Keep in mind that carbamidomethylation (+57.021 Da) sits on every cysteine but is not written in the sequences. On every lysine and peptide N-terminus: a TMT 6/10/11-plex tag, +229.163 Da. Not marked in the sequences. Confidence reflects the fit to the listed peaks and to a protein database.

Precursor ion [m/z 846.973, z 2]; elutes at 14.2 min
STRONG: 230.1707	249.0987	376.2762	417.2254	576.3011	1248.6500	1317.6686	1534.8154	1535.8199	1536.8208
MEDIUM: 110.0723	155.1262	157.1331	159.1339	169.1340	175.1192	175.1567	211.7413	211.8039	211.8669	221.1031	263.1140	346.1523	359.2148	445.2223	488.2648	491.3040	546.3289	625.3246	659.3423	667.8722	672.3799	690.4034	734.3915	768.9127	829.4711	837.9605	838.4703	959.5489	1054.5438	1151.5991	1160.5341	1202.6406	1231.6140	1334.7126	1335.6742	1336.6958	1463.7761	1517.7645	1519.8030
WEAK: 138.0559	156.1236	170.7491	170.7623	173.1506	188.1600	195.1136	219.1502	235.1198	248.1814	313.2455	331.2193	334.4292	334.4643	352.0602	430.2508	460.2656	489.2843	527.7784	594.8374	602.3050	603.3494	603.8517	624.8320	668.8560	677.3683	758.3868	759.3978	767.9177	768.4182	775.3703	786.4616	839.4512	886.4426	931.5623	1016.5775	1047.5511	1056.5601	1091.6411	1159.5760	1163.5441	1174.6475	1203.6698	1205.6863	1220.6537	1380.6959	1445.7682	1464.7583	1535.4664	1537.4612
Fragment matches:
- whole tag, 230.1707
- a1, 331.2193
- b1, 359.2148
- y1, 376.2762
- a2, 460.2656
- b2, 488.2648
- y2, 491.3040
- y6^2, 546.3289
- y7-NH3^2, 594.8374
- b3, 602.3050
- y7^2, 603.3494
- y7^2+i, 603.8517
- b8^2, 659.3423
- y8^2, 667.8722
- y4, 677.3683
- y5, 734.3915
- prec-H2O^2, 837.9605
- prec-NH3^2, 838.4703
- a4, 931.5623
- b4, 959.5489
- b5, 1016.5775
- b6-NH3, 1056.5601
- y6, 1091.6411
- a7, 1174.6475
- b7, 1202.6406
- y7, 1205.6863
- b8, 1317.6686
- y8, 1334.7126
Matches: {"EENKGGEDK": "confident, 99%"}
Modified residues: only the fixed ones
Calculated mass: 1691.9299 Da
Matched intensity: 34%
Bonds covered: 7 of 8
Protein: 14-3-3 protein epsilon (YWHAE, P62258)
Protein's organism: Homo sapiens
Measured neutral mass: 1691.931 Da
Order not fixed by the main ion series: G6-E7

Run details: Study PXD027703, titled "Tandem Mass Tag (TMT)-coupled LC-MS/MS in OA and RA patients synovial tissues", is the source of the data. The sample under study is from Homo sapiens. Conditions of this sample: run type: fraction series; material: synovial tissue; mixed groups: rheumatoid arthritis pools and osteoarthritis pools; extract: high pH reversed-phase peptide fraction. Protein cleavage by trypsin. Mass spectrometer: Q Exactive. Fragmentation method: HCD.